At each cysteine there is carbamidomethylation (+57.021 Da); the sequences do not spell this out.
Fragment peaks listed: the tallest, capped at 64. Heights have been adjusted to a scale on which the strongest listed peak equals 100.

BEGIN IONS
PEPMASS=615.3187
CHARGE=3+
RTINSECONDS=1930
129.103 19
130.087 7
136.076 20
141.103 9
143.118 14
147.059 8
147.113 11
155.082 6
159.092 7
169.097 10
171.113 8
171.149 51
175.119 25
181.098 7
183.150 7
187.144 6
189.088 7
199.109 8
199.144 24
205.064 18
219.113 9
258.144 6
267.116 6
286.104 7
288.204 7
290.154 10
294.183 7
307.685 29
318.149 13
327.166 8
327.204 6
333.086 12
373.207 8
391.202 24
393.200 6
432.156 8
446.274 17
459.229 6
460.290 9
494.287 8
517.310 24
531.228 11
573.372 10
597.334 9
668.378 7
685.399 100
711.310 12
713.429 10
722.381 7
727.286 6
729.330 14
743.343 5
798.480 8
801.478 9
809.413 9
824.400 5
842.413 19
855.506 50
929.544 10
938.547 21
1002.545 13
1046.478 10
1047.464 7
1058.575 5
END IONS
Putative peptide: VVGCDPTIM[+15.9949]GIAPASAIR 99%
Mods: oxidation on M9
Elemental formula: C78H134N22O25S2
Monoisotopic mass: 1842.9332 Da
Precursor error: +0.6 ppm
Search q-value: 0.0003
Source protein: Acetyl-CoA C-acetyltransferase (M513_10372, A0A085NEL3)
Species: Trichuris suis
Observed mass: 1842.934 Da
Order not shown by the fragments: G3-D5, P6-T7, S15-A16
Fragment assignments: 175.119 y1, 288.204 y2, 446.274 y4, 517.310 y5, 307.685 y6++, 685.399 y7, 798.480 y8, 855.506 y9, 1002.545 y10, 199.144 b2, 531.228 b5, 729.330 b7, 842.413 b8, 1046.478 b10, 597.334 y6-NH3, 668.378 y7-NH3, 938.547 y10-CH4SO, 711.310 b7-H2O, 824.400 b8-H2O, 171.149 a2, 141.103 int AP-CO, 143.118 int GI-CO, 169.097 int AP, 171.113 int GI, 181.098 int PT-H2O, 199.109 int PT, 205.064 int M[+15.9949]G, 318.149 int IM[+15.9949]G, 327.166 int APAS, 333.086 int GCD, 432.156 int VGCD, 459.229 int PTIM[+15.9949]

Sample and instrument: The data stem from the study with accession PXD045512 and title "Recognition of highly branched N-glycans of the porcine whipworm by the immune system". Derived from Trichuris suis. The proteins were cleaved with trypsin. Instrument = Q Exactive.